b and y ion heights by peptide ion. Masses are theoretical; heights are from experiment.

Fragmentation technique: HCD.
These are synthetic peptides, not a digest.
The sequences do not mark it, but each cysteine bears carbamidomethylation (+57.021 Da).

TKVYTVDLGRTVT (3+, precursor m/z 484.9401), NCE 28
120.066 [30] (y_1)
219.134 [1] (y_2)
230.150 [18] (b_2)
297.168 [5] (b_5(2+))
320.182 [1] (y_3)
323.698 [19] (y_6(2+))
329.218 [11] (b_3)
346.703 [2] (b_6(2+))
381.211 [3] (y_7(2+))
404.216 [11] (b_7(2+))
430.745 [1] (y_8(2+))
460.758 [1] (b_8(2+))
476.283 [3] (y_4)
481.269 [1] (y_9(2+))
492.282 [10] (b_4)
533.304 [100] (y_5)
562.801 [1] (y_10(2+))
567.319 [4] (b_10(2+))
593.329 [35] (b_5)
617.843 [13] (b_11(2+))
646.388 [40] (y_6)
667.377 [7] (b_12(2+))
676.383 [1] (y_12(2+))
692.398 [8] (b_6)
761.415 [69] (y_7)
807.425 [29] (b_7)
860.484 [3] (y_8)
961.531 [1] (y_9)
977.530 [1] (b_9)
1124.595 [1] (y_10)

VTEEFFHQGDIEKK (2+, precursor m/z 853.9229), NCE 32
147.113 [48] (y_1)
201.123 [42] (b_2)
275.208 [100] (y_2)
330.166 [17] (b_3)
404.250 [23] (y_3)
459.209 [37] (b_4)
477.754 [17] (y_8(2+))
517.334 [42] (y_4)
606.277 [20] (b_5)
624.822 [18] (y_10(2+))
689.383 [61] (y_6)
753.865 [18] (y_12(2+))
804.389 [44] (y_13(2+))
817.441 [43] (y_7)
890.404 [22] (b_7)
954.500 [92] (y_8)
1018.463 [21] (b_8)
1075.484 [10] (b_9)
1101.569 [64] (y_9)
1190.511 [54] (b_10)
1248.637 [31] (y_10)
1303.595 [21] (b_11)
1377.680 [14] (y_11)
1432.638 [38] (b_12)
1506.722 [12] (y_12)

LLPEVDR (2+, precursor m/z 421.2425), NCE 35
175.119 [39] (y_1)
227.175 [12] (b_2)
290.146 [3] (y_2)
308.158 [90] (y_5(2+))
389.214 [33] (y_3)
518.257 [47] (y_4)
615.310 [100] (y_5)

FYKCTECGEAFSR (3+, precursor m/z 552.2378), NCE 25
175.119 [6] (y_1)
205.113 [3] (y_3(2+))
240.632 [2] (y_4(2+))
262.151 [18] (y_2)
305.153 [2] (y_5(2+))
311.139 [17] (b_2)
350.660 [3] (b_5(2+))
409.219 [40] (y_3)
413.679 [29] (y_7(2+))
415.181 [16] (b_6(2+))
439.234 [3] (b_3)
478.201 [2] (y_8(2+))
480.257 [87] (y_4)
495.196 [11] (b_7(2+))
523.707 [5] (b_8(2+))
588.228 [10] (b_9(2+))
599.265 [4] (b_4)
608.740 [6] (y_10(2+))
609.299 [32] (y_5)
666.321 [83] (y_6)
672.787 [100] (y_11(2+))
700.312 [8] (b_5)
754.319 [45] (y_12(2+))
826.351 [56] (y_7)
829.355 [23] (b_6)
955.394 [4] (y_8)
989.386 [3] (b_7)
1046.407 [3] (b_8)
1056.442 [3] (y_9)
1216.472 [6] (y_10)

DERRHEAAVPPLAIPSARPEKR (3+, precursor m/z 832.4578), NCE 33
175.119 [95] (y_1)
303.214 [100] (y_2)
401.178 [10] (b_3)
412.194 [4] (b_6(2+))
447.712 [14] (b_7(2+))
470.770 [38] (y_8(2+))
483.231 [26] (b_8(2+))
529.309 [20] (y_4)
532.765 [37] (b_9(2+))
557.279 [8] (b_4)
581.292 [25] (b_10(2+))
629.818 [8] (b_11(2+))
667.899 [5] (y_12(2+))
686.360 [28] (b_12(2+))
716.425 [100] (y_13(2+))
721.879 [56] (b_13(2+))
778.421 [24] (b_14(2+))
836.996 [21] (y_16(2+))
901.518 [8] (y_17(2+))
940.532 [51] (y_8)
970.047 [34] (y_18(2+))
1048.098 [14] (y_19(2+))
1064.523 [22] (b_9)
1097.080 [33] (b_20(2+))
1161.127 [21] (b_21(2+))
1431.843 [6] (y_13)

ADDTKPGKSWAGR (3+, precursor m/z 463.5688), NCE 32
175.119 [13] (y_1)
187.071 [47] (b_2)
232.140 [7] (y_2)
245.132 [5] (y_4(2+))
302.098 [12] (b_3)
303.178 [45] (y_3)
352.696 [5] (y_6(2+))
403.146 [9] (b_4)
429.733 [95] (y_8(2+))
489.257 [38] (y_4)
493.780 [33] (y_9(2+))
544.304 [37] (y_10(2+))
576.289 [50] (y_5)
601.817 [78] (y_11(2+))
659.331 [74] (y_12(2+))
761.405 [14] (y_7)
813.410 [7] (b_8)
858.458 [100] (y_8)

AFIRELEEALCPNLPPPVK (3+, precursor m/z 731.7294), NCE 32
147.113 [18] (y_1)
219.113 [4] (b_2)
343.234 [14] (y_3)
431.263 [18] (y_8(2+))
440.287 [27] (y_4)
494.759 [21] (b_8(2+))
511.279 [12] (y_9(2+))
530.277 [15] (b_9(2+))
537.340 [100] (y_5)
650.424 [6] (y_6)
730.425 [8] (b_6)
764.466 [5] (y_7)
859.467 [14] (b_7)
861.519 [87] (y_8)
988.510 [32] (b_8)
1021.550 [26] (y_9)
1059.547 [56] (b_9)
1061.572 [6] (y_18(2+))
1172.631 [45] (b_10)
1332.662 [22] (b_11)

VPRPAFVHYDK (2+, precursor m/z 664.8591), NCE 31
147.113 [20] (y_1)
197.128 [1] (b_2)
262.140 [33] (y_2)
334.698 [1] (b_6(2+))
353.230 [14] (b_3)
384.232 [2] (b_7(2+))
425.203 [57] (y_3)
452.761 [70] (b_8(2+))
521.319 [3] (b_5)
534.293 [23] (b_9(2+))
562.262 [24] (y_4)
566.799 [2] (y_9(2+))
591.806 [90] (b_10(2+))
615.325 [13] (y_10(2+))
661.330 [5] (y_5)
668.388 [20] (b_6)
767.456 [100] (b_7)
808.399 [2] (y_6)
904.515 [59] (b_8)
976.489 [14] (y_8)
1067.578 [14] (b_9)
1132.590 [2] (y_9)
1182.605 [8] (b_10)
1229.643 [1] (y_10)

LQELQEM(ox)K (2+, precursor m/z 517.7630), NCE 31
147.113 [19] (y_1)
242.150 [72] (b_2)
294.148 [26] (y_2)
332.670 [3] (y_5(2+))
371.193 [24] (b_3)
423.191 [16] (y_3)
461.221 [6] (y_7(2+))
484.277 [2] (b_4)
551.249 [19] (y_4)
664.333 [31] (y_5)
741.378 [1] (b_6)
793.376 [100] (y_6)
921.435 [16] (y_7)